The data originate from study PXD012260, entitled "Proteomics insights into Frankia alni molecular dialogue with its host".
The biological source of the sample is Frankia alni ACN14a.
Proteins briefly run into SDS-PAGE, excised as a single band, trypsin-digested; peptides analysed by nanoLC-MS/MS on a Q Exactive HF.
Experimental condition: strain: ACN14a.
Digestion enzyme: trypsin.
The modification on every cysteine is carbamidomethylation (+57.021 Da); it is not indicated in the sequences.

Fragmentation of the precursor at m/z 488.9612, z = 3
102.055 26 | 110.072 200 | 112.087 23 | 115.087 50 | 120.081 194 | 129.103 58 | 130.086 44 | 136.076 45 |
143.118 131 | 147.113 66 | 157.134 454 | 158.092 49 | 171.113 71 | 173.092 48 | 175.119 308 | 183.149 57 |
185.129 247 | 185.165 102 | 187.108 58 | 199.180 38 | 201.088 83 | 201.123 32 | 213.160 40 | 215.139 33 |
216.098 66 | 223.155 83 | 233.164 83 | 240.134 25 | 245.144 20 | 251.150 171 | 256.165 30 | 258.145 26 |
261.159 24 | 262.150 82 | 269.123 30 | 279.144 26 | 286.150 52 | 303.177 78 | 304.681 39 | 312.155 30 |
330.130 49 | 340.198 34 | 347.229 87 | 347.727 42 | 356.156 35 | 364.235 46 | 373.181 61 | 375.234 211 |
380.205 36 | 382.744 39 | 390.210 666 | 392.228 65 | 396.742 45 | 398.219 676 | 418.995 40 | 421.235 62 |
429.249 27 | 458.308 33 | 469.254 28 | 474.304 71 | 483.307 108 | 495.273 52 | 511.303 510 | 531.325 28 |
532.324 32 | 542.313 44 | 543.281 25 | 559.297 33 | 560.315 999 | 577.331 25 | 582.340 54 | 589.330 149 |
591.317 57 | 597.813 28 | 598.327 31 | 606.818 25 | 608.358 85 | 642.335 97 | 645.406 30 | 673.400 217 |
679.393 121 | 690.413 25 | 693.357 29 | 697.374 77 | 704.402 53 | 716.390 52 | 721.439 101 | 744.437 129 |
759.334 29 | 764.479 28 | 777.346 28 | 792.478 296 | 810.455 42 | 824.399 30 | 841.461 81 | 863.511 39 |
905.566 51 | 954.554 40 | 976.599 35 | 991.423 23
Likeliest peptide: FIHIPIALAVSQR, 0.99
PTMs: none
Theoretical neutral mass: 1463.8613 Da
Precursor mass error: +0.3 ppm
Explained intensity: 60%
Order taken from the database: F1-I2
Identified fragments:
175.119	y1
303.177	y2
390.210	y3
245.144	y4^2
560.315	y5
673.400	y6
744.437	y7
261.159	b2
398.219	b3
511.303	b4
608.358	b5
304.681	b5^2
721.439	b6
792.478	b7
396.742	b7^2
905.566	b8
976.599	b9
158.092	y1-NH3
286.150	y2-NH3
373.181	y3-NH3
380.205	b3-H2O
233.164	a2
483.307	a4
764.479	a7
143.118	AV-CO internal
171.113	AV internal
187.108	VS internal
216.098	SQ internal
223.155	IH-CO internal
240.134	AVS-H2O internal
251.150	IH internal
258.145	AVS internal
364.235	IHI internal
110.072	imm H
112.087	imm R-NH3
120.081	imm F
Likely also present: ALAEEIHLMLAEK (3+), giving y1 147.113, b2 185.129, b3 256.165, y5 591.317, y6 704.402, y7 841.461